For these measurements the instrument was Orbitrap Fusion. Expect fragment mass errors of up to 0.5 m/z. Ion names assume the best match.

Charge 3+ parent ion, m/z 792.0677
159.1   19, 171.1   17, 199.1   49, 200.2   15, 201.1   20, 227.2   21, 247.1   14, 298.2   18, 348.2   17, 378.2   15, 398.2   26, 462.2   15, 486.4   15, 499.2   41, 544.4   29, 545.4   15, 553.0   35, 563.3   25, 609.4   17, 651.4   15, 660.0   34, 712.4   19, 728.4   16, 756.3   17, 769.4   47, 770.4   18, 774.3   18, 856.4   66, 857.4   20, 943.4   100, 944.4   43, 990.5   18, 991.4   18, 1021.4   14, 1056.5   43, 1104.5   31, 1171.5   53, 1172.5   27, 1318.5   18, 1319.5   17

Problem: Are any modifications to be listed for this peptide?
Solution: Yes, it is modified: a heavy SILAC label on K4 and a heavy SILAC label on K23.

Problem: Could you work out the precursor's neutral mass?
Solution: Take the m/z, subtract 1.00728, multiply what remains by 3, and you get 2373.181 Da.

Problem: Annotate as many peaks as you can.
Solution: [(159.1, "imm(W)"), (171.1, "a2 or y2(2+)"), (199.1, "b2"), (298.2, "b3"), (398.2, "y3"), (499.2, "y4"), (553.0, "b10(2+)"), (563.3, "b5"), (660.0, "b12(2+)"), (712.4, "y7"), (756.3, "b7-18"), (769.4, "y8"), (770.4, "y8 M+1"), (774.3, "b7"), (856.4, "y9"), (857.4, "y9 M+1"), (943.4, "y10"), (944.4, "y10 M+1"), (990.5, "b9"), (1056.5, "y11"), (1104.5, "b10"), (1171.5, "y12"), (1172.5, "y12 M+1"), (1318.5, "b12"), (1319.5, "b12 M+1")]

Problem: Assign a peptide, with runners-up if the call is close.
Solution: TPVK(+8)EPNSENVDISSGGGVTGWK(+8)
Estimated probability: 0.99

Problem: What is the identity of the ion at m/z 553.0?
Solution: The ion observed at m/z 553.0 is b10(2+). It represents the first 10 residues (TPVKEPNSEN), charge 2+.